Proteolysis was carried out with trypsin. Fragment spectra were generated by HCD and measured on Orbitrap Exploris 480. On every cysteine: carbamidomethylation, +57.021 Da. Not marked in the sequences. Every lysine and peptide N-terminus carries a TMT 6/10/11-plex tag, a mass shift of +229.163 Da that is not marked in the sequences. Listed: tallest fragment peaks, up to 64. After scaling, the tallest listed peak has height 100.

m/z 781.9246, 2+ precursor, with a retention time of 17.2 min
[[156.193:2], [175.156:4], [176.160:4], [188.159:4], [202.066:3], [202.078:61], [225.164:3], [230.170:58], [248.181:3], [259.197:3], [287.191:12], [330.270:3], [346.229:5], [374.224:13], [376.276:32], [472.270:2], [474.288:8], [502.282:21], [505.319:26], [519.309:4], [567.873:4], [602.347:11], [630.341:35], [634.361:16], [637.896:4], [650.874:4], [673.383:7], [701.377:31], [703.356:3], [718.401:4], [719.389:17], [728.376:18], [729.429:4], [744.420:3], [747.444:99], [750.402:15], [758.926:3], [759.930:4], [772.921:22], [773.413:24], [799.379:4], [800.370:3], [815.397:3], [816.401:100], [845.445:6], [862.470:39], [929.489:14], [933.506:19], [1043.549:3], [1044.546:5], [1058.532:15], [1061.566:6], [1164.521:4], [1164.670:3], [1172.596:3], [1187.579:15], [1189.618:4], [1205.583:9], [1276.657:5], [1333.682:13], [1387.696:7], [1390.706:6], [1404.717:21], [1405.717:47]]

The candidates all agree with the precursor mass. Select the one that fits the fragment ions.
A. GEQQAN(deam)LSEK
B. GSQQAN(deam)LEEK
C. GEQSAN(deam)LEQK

Candidate B, GSQQAN(deam)LEEK. Totals of matched b and y ions: 6 for A, 18 for B and 4 for C.

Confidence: almost certain
Fragment assignments: 230.170 -> whole tag, 259.197 -> a_1, 287.191 -> b_1, 346.229 -> a_2, 374.224 -> b_2, 376.276 -> y_1, 474.288 -> a_3, 502.282 -> b_3, 505.319 -> y_2, 602.347 -> a_4, 630.341 -> b_4, 634.361 -> y_3, 673.383 -> a_5, 701.377 -> b_5, 729.429 -> y_4-H2O, 747.444 -> y_4, 772.921 -> precursor-H2O 2+, 773.413 -> precursor-NH3 2+, 799.379 -> b_6-NH3, 816.401 -> b_6, 845.445 -> y_5-NH3, 862.470 -> y_5, 929.489 -> b_7, 933.506 -> y_6, 1043.549 -> y_7-H2O, 1044.546 -> y_7-NH3, 1058.532 -> b_8, 1061.566 -> y_7, 1172.596 -> y_8-NH3, 1187.579 -> b_9, 1189.618 -> y_8, 1276.657 -> y_9